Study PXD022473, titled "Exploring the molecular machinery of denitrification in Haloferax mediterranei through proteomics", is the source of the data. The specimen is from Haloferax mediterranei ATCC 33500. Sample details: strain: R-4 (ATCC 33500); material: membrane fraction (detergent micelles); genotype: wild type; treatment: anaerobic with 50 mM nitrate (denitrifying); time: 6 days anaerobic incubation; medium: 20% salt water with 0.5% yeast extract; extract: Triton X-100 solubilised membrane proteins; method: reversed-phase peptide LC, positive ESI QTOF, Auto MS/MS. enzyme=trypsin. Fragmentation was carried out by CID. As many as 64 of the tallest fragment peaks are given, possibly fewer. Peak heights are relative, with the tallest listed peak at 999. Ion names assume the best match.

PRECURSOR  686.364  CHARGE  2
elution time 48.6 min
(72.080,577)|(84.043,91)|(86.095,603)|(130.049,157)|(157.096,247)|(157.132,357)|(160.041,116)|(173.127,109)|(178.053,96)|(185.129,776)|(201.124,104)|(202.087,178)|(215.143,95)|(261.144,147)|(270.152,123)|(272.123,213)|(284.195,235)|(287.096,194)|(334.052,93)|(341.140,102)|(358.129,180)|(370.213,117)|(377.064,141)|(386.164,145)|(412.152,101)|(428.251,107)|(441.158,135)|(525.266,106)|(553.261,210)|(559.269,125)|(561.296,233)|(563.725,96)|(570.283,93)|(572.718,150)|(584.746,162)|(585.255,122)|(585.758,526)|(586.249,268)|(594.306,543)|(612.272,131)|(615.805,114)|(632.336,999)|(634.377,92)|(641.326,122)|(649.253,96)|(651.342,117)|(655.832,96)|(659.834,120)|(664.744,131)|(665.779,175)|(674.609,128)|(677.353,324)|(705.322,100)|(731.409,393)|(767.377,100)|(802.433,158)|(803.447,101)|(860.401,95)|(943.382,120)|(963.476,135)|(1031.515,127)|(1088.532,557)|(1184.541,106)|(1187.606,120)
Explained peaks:
72.080,immonium V
86.095,immonium L/I
157.096,internal VG
157.132,a2
185.129,b2
272.123,internal VGD
284.195,b3
386.164,internal VGDN
553.261,b6-NH3
561.296,y5
570.283,b6
594.306,y12²⁺
632.336,y6
641.326,b7
677.353,prec-H2O²⁺
731.409,y7
802.433,y8
1031.515,y10
1088.532,y11
1187.606,y12
Suggested sequence: ALVGDNAVASEVAR
Confidence in the match: firm, 99%
Bonds covered: 7 of 13 | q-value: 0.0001 | Species: Haloferax mediterranei | Observed mass: 1370.713 Da | Order taken from the database: A1-L2, D5-N6, S10-R14